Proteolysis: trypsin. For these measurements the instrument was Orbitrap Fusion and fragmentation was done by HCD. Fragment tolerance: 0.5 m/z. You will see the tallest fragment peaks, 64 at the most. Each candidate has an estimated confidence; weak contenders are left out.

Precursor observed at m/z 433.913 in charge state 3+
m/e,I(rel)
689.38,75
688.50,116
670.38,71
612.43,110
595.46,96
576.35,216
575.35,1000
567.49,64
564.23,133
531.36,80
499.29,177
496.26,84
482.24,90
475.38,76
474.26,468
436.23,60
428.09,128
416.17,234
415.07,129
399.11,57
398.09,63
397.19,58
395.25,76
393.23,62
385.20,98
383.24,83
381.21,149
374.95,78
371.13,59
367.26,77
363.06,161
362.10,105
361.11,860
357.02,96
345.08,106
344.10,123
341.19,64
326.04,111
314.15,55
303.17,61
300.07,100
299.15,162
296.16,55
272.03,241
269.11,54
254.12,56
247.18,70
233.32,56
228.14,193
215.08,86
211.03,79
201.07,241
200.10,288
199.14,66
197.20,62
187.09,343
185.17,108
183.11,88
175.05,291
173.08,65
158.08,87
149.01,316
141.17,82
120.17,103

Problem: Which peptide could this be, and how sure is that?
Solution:
* NLAEALITLGER | 0.99

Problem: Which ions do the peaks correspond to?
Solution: y1 (175.05) | y3 (361.11) | y4 (474.26) | y5 (575.35) | y6 (688.50) | b2 (228.14) | b3 (299.15) | b5 (499.29) | b6 (612.43) | y1-NH3 (158.08) | b5-NH3 (482.24) | a2 (200.10) | y3+i (362.10) | y4+i (475.38) | y5+i (576.35)